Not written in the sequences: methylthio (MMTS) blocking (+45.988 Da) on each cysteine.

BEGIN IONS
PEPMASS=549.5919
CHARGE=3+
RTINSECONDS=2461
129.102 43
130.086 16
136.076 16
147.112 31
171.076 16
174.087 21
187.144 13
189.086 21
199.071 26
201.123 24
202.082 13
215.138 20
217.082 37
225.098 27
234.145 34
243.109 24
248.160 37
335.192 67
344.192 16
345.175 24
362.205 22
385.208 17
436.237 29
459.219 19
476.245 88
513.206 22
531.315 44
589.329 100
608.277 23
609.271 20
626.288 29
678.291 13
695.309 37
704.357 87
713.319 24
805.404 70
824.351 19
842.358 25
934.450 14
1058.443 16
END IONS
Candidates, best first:
#1 NSSHSLSETDLNQSK: confident
Formula: C65H107N21O29
Calculated monoisotopic mass: 1645.7544 Da
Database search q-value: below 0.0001
Protein: Protein ECM21 (ECM21, P38167)
Protein positions: 12-26
Identified fragments:
129.102,y1-H2O
130.086,y1-NH3
147.112,y1
174.087,a2
189.086,internal SE-CO
199.071,internal SE-H2O
201.123,internal SL
202.082,b2
217.082,internal SE
225.098,internal SH
234.145,y2
243.109,internal NQ
344.192,y3-H2O
345.175,y3-NH3
362.205,y3
459.219,y4-NH3
476.245,y4
513.206,b5
589.329,y5
608.277,b6-H2O
626.288,b6
695.309,b7-H2O
704.357,y6
713.319,b7
805.404,y7
824.351,b8-H2O
842.358,b8
934.450,y8
1058.443,b10

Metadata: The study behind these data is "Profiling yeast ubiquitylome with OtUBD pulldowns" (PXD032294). Species: Saccharomyces cerevisiae. The protease here was trypsin. Data were collected on Q Exactive.